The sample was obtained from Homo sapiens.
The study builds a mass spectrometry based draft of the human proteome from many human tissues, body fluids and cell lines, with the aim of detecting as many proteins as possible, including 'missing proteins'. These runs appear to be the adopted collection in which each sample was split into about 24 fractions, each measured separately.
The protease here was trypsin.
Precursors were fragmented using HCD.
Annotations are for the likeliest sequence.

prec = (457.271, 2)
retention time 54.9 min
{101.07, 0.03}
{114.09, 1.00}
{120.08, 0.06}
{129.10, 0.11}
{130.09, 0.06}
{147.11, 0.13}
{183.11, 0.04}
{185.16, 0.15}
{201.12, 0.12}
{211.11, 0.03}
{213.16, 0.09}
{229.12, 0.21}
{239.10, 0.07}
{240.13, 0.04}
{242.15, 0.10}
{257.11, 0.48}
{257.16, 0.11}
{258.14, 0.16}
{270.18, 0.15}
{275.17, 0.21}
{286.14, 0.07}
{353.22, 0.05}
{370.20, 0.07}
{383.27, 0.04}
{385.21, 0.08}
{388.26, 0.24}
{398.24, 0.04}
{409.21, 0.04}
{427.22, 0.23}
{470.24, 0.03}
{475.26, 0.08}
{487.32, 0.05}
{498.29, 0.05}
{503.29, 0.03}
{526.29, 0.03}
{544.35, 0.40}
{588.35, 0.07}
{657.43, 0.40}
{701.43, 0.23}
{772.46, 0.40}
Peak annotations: y(1) = 147.11, y(2) = 275.17, y(3) = 388.26, y(4) = 487.32, y(5) = 544.35, y(6) = 657.43, y(7) = 772.46, b(2) = 257.11, b(3) = 370.20, b(4) = 427.22, b(5) = 526.29, y(1)-H2O = 129.10, y(1)-NH3 = 130.09, y(2)-H2O = 257.16, y(2)-NH3 = 258.14, b(2)-H2O = 239.10, b(4)-H2O = 409.21, a(1) = 114.09, a(2) = 229.12, a(5) = 498.29, int VL-CO = 185.16, int VL = 213.16, int LQ = 242.15, int LGV = 270.18, int DLG = 286.14, int LGVL = 383.27, int DLGV = 385.21, int GVLQ = 398.24, imm(Q) = 101.07
Rank 1: (ac)-VDLGVLQK, very strong, 99%
Elemental formula: C41H72N10O13; Matched intensity: 87%; Bonds covered: 7 of 7; Measured neutral mass: 912.527 Da; Stretches of unproven order: none